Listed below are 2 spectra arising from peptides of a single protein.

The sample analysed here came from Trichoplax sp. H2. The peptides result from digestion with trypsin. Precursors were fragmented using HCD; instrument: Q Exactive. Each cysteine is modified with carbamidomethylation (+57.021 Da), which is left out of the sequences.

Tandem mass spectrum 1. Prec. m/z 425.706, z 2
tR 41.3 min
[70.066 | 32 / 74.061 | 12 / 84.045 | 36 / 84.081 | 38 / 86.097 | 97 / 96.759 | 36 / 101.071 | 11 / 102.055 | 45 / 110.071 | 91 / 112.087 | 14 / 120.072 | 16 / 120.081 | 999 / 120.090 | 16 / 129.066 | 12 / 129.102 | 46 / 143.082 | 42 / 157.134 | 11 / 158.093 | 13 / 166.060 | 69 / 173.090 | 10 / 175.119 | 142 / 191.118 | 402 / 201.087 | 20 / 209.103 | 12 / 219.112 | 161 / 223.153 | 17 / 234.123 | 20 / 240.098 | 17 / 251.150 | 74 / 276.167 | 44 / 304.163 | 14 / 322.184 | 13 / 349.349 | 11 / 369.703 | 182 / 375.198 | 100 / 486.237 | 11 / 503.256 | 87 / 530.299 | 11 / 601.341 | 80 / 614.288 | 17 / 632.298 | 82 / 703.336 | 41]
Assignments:
120.081  imm F
191.118  a(2)
219.112  b(2)
175.119  y(1)
375.198  y(3)
503.256  y(4)
632.298  y(5)
102.055  imm E
703.336  y(6)
84.045  imm E-H2O
201.087  int. AE
614.288  y(5)-H2O
304.163  y(2)
112.087  imm R-NH3
158.093  y(1)-NH3
101.071  imm Q
173.090  int. AE-CO
Possible peptides:
* FAEQAER 99%

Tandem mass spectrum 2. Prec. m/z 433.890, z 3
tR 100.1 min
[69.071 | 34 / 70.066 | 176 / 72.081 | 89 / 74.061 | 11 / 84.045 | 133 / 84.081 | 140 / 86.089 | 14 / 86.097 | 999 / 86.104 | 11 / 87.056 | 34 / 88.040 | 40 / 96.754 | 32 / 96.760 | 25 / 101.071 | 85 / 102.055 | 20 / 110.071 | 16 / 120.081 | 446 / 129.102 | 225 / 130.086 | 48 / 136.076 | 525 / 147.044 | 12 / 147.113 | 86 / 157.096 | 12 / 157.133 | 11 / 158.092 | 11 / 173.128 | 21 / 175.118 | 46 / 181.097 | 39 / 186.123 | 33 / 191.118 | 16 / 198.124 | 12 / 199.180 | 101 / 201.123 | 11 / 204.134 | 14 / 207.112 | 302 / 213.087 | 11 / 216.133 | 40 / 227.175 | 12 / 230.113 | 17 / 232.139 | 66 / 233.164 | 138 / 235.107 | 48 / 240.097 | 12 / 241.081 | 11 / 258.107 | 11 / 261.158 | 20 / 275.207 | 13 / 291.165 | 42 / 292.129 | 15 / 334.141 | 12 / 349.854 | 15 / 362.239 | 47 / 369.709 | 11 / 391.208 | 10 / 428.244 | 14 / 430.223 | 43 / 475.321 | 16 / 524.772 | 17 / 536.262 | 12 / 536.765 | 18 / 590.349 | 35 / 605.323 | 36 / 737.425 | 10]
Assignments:
86.097  imm L/I
136.076  imm Y
120.081  imm F
207.112  a(2)
129.102  y(1)-H2O
84.081  imm K-NH3
84.045  imm E-H2O
147.113  y(1)
101.071  imm Q
235.107  b(2)
130.086  y(1)-NH3
362.239  y(3)
216.133  int. SK
88.040  imm D
590.349  y(5)
173.128  int. LS-CO
102.055  imm E
524.772  y(9)-NH3^2
230.113  int. QE-CO
475.321  y(4)
292.129  int. YQ
275.207  y(2)
334.141  int. AFD
240.097  int. QE-H2O
198.124  int. SK-H2O
201.123  int. LS
258.107  int. QE
74.061  y(1)^2
737.425  y(6)
Possible peptides:
* AYQEAFDLSKK 99%

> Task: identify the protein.
14-3-3 domain-containing protein (TRIADDRAFT_63361, B3S468, Trichoplax adhaerens).

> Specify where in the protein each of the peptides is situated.
FAEQAER (13-19), AYQEAFDLSKK (152-162).

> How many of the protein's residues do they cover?
Together they cover 18 out of 246 residues (7%).